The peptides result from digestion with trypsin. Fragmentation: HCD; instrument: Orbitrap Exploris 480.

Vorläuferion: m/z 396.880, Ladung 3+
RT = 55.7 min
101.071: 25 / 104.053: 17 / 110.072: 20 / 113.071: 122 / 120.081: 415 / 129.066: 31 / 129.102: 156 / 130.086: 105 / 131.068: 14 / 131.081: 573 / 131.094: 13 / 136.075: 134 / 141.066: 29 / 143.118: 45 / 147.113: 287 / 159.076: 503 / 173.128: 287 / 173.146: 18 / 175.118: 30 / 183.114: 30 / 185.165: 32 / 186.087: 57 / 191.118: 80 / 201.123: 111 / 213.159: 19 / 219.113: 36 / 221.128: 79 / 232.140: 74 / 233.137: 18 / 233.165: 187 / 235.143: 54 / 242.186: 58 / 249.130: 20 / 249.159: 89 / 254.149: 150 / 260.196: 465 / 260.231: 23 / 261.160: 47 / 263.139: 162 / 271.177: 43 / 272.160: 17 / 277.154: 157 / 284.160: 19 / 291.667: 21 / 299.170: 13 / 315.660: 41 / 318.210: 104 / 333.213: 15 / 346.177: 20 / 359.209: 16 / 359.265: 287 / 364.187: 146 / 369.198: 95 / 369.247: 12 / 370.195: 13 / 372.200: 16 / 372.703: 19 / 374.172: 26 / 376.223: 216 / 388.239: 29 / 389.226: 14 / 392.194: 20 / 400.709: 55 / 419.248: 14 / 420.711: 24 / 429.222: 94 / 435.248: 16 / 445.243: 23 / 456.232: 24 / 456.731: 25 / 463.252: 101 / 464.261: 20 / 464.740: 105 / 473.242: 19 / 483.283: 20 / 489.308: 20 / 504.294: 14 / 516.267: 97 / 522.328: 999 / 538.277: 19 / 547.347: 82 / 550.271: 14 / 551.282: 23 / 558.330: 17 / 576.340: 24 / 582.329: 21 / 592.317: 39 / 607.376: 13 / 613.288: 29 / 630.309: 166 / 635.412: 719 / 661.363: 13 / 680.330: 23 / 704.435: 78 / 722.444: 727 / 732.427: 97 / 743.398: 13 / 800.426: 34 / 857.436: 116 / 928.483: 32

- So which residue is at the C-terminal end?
  That is lysine (K).

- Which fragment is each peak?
  120.08 → imm(F)
129.10 → y(1)-H2O+
130.09 → y(1)-NH3+
136.08 → imm(Y)
147.11 → y(1)+
233.17 → a(2)+
242.19 → y(2)-H2O+
260.20 → y(2)+
261.16 → b(2)+
392.19 → y(6)-NH3++
400.71 → y(6)++
420.71 → y(7)-NH3++
429.22 → y(7)++
456.23 → y(8)-NH3++
456.73 → y(8)-NH3++ iso1
464.74 → y(8)++
800.43 → y(6)+
857.44 → y(7)+
928.48 → y(8)+

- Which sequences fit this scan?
  FLAGFTEYLK
How sure: 95%
Competing matches: none in contention
Further peaks fit a co-eluting peptide: ASIYVLK (2+), giving b(2)+ 159.08, b(3)+ 272.16, y(3)+ 359.27, y(4)+ 522.33, y(5)+ 635.41, y(6)+ 722.44